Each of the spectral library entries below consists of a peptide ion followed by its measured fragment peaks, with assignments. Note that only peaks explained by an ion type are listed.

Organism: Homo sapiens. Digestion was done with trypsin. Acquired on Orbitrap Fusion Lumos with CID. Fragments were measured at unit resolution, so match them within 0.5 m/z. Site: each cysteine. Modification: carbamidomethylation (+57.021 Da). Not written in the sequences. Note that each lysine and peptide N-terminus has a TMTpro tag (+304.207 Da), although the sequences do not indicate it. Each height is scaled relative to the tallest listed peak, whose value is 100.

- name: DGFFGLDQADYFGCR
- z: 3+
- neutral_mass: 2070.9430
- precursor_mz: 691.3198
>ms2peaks
    '392.28' '71' = y3
    '393.32' '19' = y3 13C
    '539.33' '95' = y4
    '540.36' '39' = y4 13C
    '566.35' '19' = y9(2+)
    '593.08' '39' = b8(2+)
    '624.40' '37' = b3
    '628.33' '100' = b9(2+)
    '702.41' '39' = y5
    '767.40' '52' = b11(2+)
    '771.51' '40' = b4
    '772.54' '22' = b4 13C
    '817.40' '70' = y6
    '828.46' '39' = b5
    '829.43' '27' = b5 13C
    '840.97' '35' = b12(2+)
    '888.39' '50' = y7
    '941.55' '43' = b6
    '1016.47' '16' = y8
    '1056.56' '16' = b7
END
ID confidence: 99%

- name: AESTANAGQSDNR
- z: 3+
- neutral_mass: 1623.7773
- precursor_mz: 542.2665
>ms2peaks
    '374.33' '13' = y7(2+)
    '382.78' '10' = b5(2+)
    '404.25' '9' = y3
    '439.72' '19' = b6(2+)
    '475.32' '100' = b7(2+)
    '491.22' '23' = y4
    '492.20' '5' = y4 13C
    '503.77' '15' = b8(2+)
    '536.55' '27' = parent-18(3+)
    '567.79' '8' = b9(2+)
    '611.45' '18' = b10(2+)
    '619.32' '11' = y5
    '676.34' '53' = y6
    '677.35' '14' = y6 13C
    '693.40' '8' = b4
    '747.40' '9' = y7
    '764.51' '13' = b5
    '861.43' '13' = y8
    '862.35' '5' = y8 13C
    '878.53' '6' = b6
END
ID confidence: 99%

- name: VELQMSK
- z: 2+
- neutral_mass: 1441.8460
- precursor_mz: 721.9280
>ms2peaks
    '376.31' '20' = a1
    '404.42' '57' = b1
    '451.37' '51' = y1
    '533.38' '75' = b2
    '538.42' '45' = y2
    '646.42' '62' = b3
    '647.39' '18' = b3 13C
    '669.45' '57' = y3
    '713.11' '100' = parent-18(2+)
    '774.50' '56' = b4
    '797.59' '51' = y4
    '905.56' '50' = b5
    '910.61' '76' = y5
    '992.63' '30' = b6
    '1039.68' '97' = y6
END
ID confidence: 99%